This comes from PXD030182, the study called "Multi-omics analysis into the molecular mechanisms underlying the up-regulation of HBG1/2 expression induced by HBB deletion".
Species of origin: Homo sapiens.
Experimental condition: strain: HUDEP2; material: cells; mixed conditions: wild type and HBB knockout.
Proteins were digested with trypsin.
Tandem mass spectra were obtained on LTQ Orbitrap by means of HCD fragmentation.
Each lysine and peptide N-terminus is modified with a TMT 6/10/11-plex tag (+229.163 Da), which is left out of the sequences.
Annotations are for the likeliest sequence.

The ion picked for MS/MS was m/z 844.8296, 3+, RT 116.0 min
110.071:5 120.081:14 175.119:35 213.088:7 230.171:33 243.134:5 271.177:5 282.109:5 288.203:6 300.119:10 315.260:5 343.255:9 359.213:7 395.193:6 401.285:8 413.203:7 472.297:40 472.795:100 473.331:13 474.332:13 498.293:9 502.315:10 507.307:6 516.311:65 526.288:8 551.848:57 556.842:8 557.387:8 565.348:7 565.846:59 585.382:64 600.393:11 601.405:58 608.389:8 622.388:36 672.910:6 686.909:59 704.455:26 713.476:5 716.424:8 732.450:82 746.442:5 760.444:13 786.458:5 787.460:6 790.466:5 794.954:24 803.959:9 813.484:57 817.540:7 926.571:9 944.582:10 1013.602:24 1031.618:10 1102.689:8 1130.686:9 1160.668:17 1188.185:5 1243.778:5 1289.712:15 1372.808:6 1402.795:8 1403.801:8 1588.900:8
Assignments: 175.119 -> y1, 288.203 -> y2, 401.285 -> y3, 601.405 -> y5, 813.484 -> y7, 926.571 -> y8, 1013.602 -> y9, 507.307 -> y9++, 1160.668 -> y10, 1289.712 -> y11, 1402.795 -> y12, 1588.900 -> y14, 794.954 -> y14++, 359.213 -> b1, 944.582 -> b4, 472.795 -> b4++, 1031.618 -> b5, 516.311 -> b5++, 1130.686 -> b6, 565.846 -> b6++, 1243.778 -> b7, 622.388 -> b7++, 1372.808 -> b8, 686.909 -> b8++, 760.444 -> b9++, 803.959 -> b10++, 271.177 -> y2-NH3, 556.842 -> b6-H2O++, 1102.689 -> a6, 213.088 -> int. PD, 243.134 -> int. IE, 282.109 -> int. PDS-H2O, 300.119 -> int. PDS, 413.203 -> int. SIPD, 526.288 -> int. PDSLL, 120.081 -> immonium F, 230.171 -> tag ion, 1403.801 -> y12 13C
Possible peptides:
  EKLDSVIEFSIPDSLLIR 99%
Modified residues: only the fixed ones
Elemental formula: C110[13C]8H196N24[15N]2O34
Precursor error: +2.1 ppm
Matched intensity: 65%
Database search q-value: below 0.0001
Protein match: Adenylate kinase 2, mitochondrial (AK2, P54819)
Taxon: Homo sapiens
Precursor neutral mass: 2531.467 Da